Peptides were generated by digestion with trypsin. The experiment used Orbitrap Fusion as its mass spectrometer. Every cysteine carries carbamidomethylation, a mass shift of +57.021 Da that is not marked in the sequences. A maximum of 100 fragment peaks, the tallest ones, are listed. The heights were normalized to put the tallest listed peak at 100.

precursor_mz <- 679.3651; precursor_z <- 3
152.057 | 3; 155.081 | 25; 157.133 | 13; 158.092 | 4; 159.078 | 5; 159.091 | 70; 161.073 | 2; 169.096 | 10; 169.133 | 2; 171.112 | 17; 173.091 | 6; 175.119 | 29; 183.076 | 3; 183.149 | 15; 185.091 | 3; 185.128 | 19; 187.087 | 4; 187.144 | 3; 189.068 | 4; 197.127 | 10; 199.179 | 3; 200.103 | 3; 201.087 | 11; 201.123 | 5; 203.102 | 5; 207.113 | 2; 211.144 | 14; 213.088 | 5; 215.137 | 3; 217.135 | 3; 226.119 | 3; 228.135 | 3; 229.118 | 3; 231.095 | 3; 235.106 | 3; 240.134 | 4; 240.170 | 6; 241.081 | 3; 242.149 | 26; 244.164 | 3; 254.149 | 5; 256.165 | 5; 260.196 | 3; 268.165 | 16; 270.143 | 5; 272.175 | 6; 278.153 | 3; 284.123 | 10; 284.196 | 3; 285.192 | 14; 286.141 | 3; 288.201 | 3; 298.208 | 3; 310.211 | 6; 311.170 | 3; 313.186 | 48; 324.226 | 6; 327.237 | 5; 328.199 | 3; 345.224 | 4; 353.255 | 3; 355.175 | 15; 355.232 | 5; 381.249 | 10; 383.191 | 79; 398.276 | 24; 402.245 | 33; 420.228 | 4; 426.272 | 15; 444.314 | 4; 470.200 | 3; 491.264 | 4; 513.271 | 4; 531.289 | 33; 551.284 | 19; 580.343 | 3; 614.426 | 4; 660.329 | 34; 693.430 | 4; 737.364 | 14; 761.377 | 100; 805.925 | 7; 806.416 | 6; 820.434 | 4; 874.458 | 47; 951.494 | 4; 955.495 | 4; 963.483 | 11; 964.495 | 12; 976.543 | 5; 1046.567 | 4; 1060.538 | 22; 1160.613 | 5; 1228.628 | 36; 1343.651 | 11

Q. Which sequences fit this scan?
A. AALGLPGIDPAWITEEGGLR
ID confidence: high, 99%

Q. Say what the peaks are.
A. 155.081 is internal-PG; 157.133 is internal-AL-28; 158.092 is y1-17; 159.091 is immonium W; 169.096 is internal-PA; 171.112 is internal-LG; 175.119 is y1; 183.149 is internal-LP-28; 185.091 is internal-DP-28; 185.128 is internal-AL; 187.144 is internal-IT-28; 197.127 is internal-IT-18; 201.123 is internal-ID-28; 203.102 is internal-TE-28; 211.144 is internal-LP; 213.088 is internal-DP; 215.137 is internal-IT; 228.135 is internal-GGL; 229.118 is internal-ID; 231.095 is internal-TE; 242.149 is internal-ALG; 256.165 is b3; 268.165 is internal-GLP; 284.123 is internal-DPA; 284.196 is internal-LGL; 285.192 is a4; 286.141 is internal-GID; 288.201 is y2; 313.186 is b4; 328.199 is y3-17; 345.224 is y3; 355.175 is internal-PAW; 355.232 is internal-ALGL; 381.249 is internal-LGLP; 383.191 is internal-PGID; 398.276 is a5; 402.245 is y4; 426.272 is b5; 470.200 is internal-DPAW; 513.271 is y5-18; 531.289 is y5; 551.284 is internal-PGIDPA; 580.343 is b7; 660.329 is y6; 693.430 is b8; 761.377 is y7; 874.458 is y8; 976.543 is b11; 1060.538 is y9; 1228.628 is y11; 1343.651 is y12

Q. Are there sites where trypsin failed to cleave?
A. No missed sites.